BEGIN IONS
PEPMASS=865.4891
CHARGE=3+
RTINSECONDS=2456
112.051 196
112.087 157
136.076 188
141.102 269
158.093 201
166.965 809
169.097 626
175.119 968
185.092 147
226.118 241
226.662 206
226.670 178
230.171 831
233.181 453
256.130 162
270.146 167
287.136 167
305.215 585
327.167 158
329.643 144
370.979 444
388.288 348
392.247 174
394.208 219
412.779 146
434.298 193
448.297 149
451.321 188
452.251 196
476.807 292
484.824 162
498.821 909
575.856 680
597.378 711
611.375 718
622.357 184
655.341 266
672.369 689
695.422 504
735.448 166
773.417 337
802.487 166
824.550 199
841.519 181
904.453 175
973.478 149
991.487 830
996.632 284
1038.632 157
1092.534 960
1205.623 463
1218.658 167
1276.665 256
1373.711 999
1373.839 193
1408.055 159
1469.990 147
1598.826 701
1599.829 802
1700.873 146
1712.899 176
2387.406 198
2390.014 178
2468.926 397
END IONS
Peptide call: (+304.21)-SK(+304.21)ATPGAPALTSMTPTAVER 99%
Modified residues: a TMTpro tag on the N-terminus and a TMTpro tag on K2
Formula: C100[13C]14H194N26[15N]4O35S
Precursor error: +2.3 ppm
Explained intensity: 64%
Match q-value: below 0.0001
Neutral mass: 2593.445 Da
Residues the ladder does not order: P5-G6, P15-E19
Fragment ions:
immonium R-NH3 112.087
internal-AP-CO 141.102
y1-NH3 158.093
internal-AP 169.097
y1 175.119
internal-PGA 226.118
internal-TPG 256.130
internal-ATP 270.146
y2-NH3 287.136
cleaved tag 305.215
internal-ATPG 327.167
b1 392.247
internal-PGAPA 394.208
b2++ 412.779
b3++ 448.297
b4++ 498.821
b6++ 575.856
b7++ 611.375
y6-NH3 655.341
y6 672.369
b9++ 695.422
y7 773.417
b11++ 802.487
b2 824.550
y8 904.453
y9-H2O 973.478
y9 991.487
b4 996.632
y10 1092.534
y11 1205.623
y12 1276.665
y13 1373.711
y16 1598.826
y16 iso1 1599.829

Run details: The sample derives from Homo sapiens. The sample: strain: LNCaP; material: nuclear lysate. Protease used: trypsin. Run on Orbitrap Exploris 480, fragmented with HCD.